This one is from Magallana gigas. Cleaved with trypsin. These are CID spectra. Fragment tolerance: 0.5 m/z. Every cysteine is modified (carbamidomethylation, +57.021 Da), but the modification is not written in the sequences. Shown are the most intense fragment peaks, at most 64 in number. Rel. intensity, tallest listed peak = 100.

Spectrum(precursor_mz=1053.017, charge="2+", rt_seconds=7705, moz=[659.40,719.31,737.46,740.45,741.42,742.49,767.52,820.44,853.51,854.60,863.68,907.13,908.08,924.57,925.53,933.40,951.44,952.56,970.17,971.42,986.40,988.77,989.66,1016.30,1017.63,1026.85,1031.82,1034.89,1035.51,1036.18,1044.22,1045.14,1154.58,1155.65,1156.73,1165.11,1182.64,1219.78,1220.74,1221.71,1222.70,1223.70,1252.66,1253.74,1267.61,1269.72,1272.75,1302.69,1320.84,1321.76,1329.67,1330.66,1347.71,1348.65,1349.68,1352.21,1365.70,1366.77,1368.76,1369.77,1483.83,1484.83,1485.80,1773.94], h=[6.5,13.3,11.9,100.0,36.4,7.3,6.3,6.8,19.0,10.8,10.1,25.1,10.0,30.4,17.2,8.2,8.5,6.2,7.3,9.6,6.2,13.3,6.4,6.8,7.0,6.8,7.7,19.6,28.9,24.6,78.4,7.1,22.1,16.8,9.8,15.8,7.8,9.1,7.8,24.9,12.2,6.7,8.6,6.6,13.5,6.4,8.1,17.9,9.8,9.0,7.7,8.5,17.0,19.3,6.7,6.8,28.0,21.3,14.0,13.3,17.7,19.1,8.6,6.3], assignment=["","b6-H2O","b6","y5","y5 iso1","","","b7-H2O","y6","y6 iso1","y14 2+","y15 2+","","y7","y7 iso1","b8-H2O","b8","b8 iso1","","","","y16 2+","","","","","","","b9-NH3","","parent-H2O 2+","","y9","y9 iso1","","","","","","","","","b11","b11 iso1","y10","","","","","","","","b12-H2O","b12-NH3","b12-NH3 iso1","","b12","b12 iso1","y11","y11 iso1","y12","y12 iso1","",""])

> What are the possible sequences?
EYSNKDTLTEALPYFWK [0.99]

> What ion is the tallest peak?
m/z 740.45: y5, the last 5 residues (PYFWK), charge 1+.

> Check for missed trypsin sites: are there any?
The missed-cleavage count is 1, with no cut after K5.

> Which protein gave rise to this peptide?
Elongation factor 1-gamma (A0A8W8I0T1), residues 280 to 296; number of other genes with the same peptide: 4.